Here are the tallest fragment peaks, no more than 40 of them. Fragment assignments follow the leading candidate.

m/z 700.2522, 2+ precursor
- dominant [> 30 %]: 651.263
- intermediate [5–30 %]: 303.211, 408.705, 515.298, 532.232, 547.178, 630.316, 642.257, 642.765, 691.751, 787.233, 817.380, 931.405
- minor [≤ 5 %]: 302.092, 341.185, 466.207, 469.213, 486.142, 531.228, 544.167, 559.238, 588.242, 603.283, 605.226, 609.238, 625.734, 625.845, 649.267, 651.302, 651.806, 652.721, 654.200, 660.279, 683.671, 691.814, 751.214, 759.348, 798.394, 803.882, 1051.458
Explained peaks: y2 = 303.211, y4 = 515.298, y5 = 630.316, y8 = 931.405, y8++ = 466.207, y10++ = 588.242, b5-H3PO4 = 486.142, b8-H3PO4 = 787.233, parent-H3PO4++ = 651.263
Assignment: S[Phospho]GDEDGEDPDKR
Confidence: confident
Precursor error: -2.7 ppm
Share of listed intensity explained: 52%
Bond coverage: 5 of 11
Residues the ladder does not order: S1-G2, D3-E4, D5-E7, P9-D10, K11-R12

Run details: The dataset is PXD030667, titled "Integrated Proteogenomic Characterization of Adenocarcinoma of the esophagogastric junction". The sample derives from Homo sapiens. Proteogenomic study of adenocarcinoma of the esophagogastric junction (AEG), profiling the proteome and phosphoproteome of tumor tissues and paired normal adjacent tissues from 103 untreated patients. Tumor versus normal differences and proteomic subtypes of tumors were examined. The peptides come from proteins digested with trypsin. The mass spectrometer used for acquisition was autoflex.